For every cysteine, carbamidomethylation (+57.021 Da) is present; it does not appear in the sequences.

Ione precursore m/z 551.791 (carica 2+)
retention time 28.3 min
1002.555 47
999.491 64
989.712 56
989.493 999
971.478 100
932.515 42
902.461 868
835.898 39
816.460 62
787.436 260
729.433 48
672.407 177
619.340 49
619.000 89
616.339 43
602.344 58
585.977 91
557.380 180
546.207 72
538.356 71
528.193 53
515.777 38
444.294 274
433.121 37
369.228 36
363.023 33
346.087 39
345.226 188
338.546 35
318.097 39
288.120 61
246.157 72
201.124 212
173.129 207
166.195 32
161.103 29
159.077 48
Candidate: LSDDDLVVAR
Probability correct: 99%
Elemental formula: C46H79N13O18
Calculated monoisotopic mass: 1101.5666 Da
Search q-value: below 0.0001
Protein: HTH-type transcriptional regulator McbR (mcbR2, A0A0D8FVQ8)
Taxon: Ferrimicrobium acidiphilum
Observed mass: 1101.567 Da
Order taken from the database: A9-R10
Interpreted peaks:
m/z 989.493: y9
m/z 902.461: y8
m/z 444.294: y4
m/z 787.436: y7
m/z 201.124: b2
m/z 173.129: a2
m/z 345.226: y3
m/z 557.380: y5
m/z 672.407: y6
m/z 971.478: y9-H2O
m/z 246.157: y2
m/z 546.207: b5
m/z 528.193: b5-H2O
m/z 318.097: int SDD
m/z 346.087: int DDD
m/z 433.121: int SDDD

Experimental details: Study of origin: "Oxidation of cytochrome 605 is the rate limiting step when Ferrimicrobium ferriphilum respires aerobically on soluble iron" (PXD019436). The sample derives from Ferrimicrobium acidiphilum DSM 19497. enzyme=trypsin. Acquisition details: instrument Orbitrap Fusion, fragmentation HCD.